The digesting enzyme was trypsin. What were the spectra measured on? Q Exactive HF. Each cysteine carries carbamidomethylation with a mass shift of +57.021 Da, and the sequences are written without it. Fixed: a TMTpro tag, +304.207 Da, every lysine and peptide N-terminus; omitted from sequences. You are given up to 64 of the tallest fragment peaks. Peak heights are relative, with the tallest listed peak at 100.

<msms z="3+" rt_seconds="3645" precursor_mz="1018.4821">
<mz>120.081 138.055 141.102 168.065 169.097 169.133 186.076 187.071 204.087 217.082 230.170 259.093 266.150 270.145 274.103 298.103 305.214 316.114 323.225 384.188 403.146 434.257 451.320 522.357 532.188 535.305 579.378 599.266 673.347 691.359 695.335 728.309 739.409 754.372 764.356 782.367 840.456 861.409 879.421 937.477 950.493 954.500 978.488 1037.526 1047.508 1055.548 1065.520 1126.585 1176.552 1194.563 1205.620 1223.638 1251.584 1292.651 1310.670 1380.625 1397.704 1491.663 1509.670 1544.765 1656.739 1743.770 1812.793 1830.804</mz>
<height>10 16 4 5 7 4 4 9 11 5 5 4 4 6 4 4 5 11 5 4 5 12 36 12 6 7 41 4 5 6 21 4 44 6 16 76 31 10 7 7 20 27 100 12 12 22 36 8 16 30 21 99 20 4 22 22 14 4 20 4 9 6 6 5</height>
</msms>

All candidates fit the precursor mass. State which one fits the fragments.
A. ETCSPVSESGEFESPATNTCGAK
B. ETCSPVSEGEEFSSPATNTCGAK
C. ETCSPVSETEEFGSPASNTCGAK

The answer is B, ETCSPVSEGEEFSSPATNTCGAK. b and y ions that find a matching peak: 20 for A, 26 for B and 14 for C.

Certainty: 99%
Marked peaks:
120.08  immonium F
141.10  internal-PA-28
169.10  internal-PA
187.07  internal-EG
217.08  internal-SE
259.09  internal-EE
270.15  internal-PAT
274.10  internal-SEG
298.10  internal-EGE-18
305.21  tag ion
316.11  internal-EGE
384.19  internal-PATN
403.15  internal-SEGE
434.26  b1
451.32  y1
522.36  y2
535.31  b2
579.38  y3
599.27  internal-PVSEGE
695.34  b3
739.41  y4
754.37  a4
764.36  b4-18
782.37  b4
840.46  y5
861.41  b5-18
879.42  b5
937.48  y6-17
950.49  a6
954.50  y6
978.49  b6
1037.53  a7
1047.51  b7-18
1055.55  y7
1065.52  b7
1126.59  y8
1176.55  b8-18
1194.56  b8
1205.62  y9-18
1223.64  y9
1251.58  b9
1292.65  y10-18
1310.67  y10
1380.63  b10
1397.70  y11
1491.66  b11-18
1509.67  b11
1544.77  y12
1656.74  b12
1743.77  b13
1812.79  b14-18
1830.80  b14